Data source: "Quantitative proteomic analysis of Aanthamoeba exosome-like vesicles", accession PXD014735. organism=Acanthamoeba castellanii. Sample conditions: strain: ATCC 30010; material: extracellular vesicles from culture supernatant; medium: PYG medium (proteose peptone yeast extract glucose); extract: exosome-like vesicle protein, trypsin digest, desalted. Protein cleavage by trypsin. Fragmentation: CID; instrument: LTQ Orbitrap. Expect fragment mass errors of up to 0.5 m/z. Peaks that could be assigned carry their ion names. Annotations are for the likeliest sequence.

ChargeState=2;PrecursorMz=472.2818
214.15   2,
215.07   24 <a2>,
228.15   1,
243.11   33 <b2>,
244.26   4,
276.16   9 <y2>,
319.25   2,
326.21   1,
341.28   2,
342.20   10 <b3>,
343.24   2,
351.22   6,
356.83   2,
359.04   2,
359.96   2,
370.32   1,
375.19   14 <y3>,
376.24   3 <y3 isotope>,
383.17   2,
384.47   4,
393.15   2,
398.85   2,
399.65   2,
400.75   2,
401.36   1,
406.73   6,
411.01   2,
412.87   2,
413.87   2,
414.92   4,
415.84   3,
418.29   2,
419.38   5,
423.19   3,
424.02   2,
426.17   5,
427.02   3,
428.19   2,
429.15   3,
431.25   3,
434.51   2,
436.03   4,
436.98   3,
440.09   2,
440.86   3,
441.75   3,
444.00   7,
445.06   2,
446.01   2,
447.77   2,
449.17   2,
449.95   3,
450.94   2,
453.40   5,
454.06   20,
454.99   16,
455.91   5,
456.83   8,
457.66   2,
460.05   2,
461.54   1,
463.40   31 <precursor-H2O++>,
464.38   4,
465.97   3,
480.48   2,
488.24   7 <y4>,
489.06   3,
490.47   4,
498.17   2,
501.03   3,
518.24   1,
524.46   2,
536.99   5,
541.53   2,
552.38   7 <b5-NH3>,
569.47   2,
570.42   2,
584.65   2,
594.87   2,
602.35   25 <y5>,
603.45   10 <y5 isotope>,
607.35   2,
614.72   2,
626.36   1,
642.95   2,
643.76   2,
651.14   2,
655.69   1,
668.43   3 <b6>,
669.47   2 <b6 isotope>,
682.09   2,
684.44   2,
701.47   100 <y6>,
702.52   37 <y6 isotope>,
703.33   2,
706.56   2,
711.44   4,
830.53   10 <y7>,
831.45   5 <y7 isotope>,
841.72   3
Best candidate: IEVNLVTR (very high)
PTMs: none
Elemental formula: C41H74N12O13
Backbone bonds with an ion: 6 of 7
Protein: PA domain containing protein (ACA1_394860, L8GZN2)
Termini: one end was not made by the enzyme
Order not fixed by the main ion series: T7-R8